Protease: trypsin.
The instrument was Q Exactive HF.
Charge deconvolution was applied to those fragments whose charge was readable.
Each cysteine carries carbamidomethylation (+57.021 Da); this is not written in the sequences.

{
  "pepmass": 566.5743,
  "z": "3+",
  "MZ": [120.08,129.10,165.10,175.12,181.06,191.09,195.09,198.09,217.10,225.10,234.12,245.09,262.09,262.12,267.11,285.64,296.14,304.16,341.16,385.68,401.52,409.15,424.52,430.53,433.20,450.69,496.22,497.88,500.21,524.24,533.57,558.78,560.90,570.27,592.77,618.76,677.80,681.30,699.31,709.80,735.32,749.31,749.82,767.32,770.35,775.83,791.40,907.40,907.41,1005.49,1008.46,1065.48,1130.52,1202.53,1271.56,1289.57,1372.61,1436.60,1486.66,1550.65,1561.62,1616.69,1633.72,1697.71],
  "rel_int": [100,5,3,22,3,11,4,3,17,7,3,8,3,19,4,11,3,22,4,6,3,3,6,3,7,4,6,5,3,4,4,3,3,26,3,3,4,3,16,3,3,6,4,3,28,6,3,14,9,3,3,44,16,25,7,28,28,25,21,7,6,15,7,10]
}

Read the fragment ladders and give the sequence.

For the precursor at m/z 566.5743 in charge state 3+, the neutral mass is 1696.701 Da.

y series, C-terminal residue first, counted from water plus a proton (19.018):
y1 175.12: +156.10 = R
y2 304.16: +129.04 = E
y3 433.20: +129.04 = E
y4 570.27: +137.07 = H
y5 699.31: +129.04 = E
y6 770.35: +71.04 = A
y7 907.40: +137.05 = H
y8 1008.46: +101.06 = T
y9 1065.48: +57.02 = G
y10 1202.53: +137.05 = H
y11 1289.57: +87.04 = S
y12 1436.60: +147.03 = M(+15.99)
y13 1550.65: +114.05 = N
Mass difference, last y ion to MH+: 147.06 = F

Reading from the N-terminal end, the b series starts at a proton (1.007):
b2 262.12: +261.11 = a gap that could be F + N
b3 409.15: +147.03 = M(+15.99)

It matches FNM[Oxidation]SHGTHAEHEER, which is 1696.701 Da by calculation.

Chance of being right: 99%
Annotated peaks: 120.08 -> imm(F) | 175.12 -> y1 | 195.09 -> internal HG | 225.10 -> internal SH | 234.12 -> a2 | 245.09 -> b2-NH3 | 262.12 -> b2 | 267.11 -> internal EH | 285.64 -> y4++ | 296.14 -> internal HGT | 304.16 -> y2 | 341.16 -> y5-H2O++ | 385.68 -> y6++ | 409.15 -> b3 | 430.53 -> y11+++ | 433.20 -> y3 | 496.22 -> y8-NH3++ | 500.21 -> b9++ | 524.24 -> y9-H2O++ | 560.90 -> precursor-NH3+++ | 570.27 -> y4 | 592.77 -> y10-H2O++ | 681.30 -> y5-H2O | 699.31 -> y5 | 709.80 -> y12-H2O++ | 770.35 -> y6 | 775.83 -> y13++ | 907.40 -> y7 | 1008.46 -> y8 | 1065.48 -> y9 | 1202.53 -> y10 | 1271.56 -> y11-H2O | 1289.57 -> y11 | 1372.61 -> y12-CH4SO | 1436.60 -> y12 | 1486.66 -> y13-CH4SO | 1550.65 -> y13 | 1697.71 -> precursor